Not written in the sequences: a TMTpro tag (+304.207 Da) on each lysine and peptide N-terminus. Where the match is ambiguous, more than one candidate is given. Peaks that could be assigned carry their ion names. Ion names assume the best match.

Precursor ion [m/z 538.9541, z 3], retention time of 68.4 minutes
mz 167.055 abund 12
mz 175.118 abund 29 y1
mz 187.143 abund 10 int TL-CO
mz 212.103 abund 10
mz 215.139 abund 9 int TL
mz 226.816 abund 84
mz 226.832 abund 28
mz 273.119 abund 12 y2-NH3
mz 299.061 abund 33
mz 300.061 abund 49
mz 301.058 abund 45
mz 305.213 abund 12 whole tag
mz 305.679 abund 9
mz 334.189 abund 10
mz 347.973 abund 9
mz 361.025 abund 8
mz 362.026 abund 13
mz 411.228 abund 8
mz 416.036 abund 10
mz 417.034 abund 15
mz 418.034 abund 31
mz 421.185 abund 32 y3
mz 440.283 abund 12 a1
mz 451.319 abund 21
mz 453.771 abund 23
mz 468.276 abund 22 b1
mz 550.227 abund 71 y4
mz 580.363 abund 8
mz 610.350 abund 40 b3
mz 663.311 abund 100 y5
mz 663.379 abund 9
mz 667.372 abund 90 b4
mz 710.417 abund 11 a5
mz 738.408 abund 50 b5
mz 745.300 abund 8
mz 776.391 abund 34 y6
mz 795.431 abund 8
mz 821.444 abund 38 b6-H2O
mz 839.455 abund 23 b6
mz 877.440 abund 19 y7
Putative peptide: YAAGATLIEMDR [favoured] or YAAGATLLEMDR [outside chance]
Precursor neutral mass: 1613.840 Da

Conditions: Digestion was done with trypsin. Recorded on Orbitrap Fusion Lumos.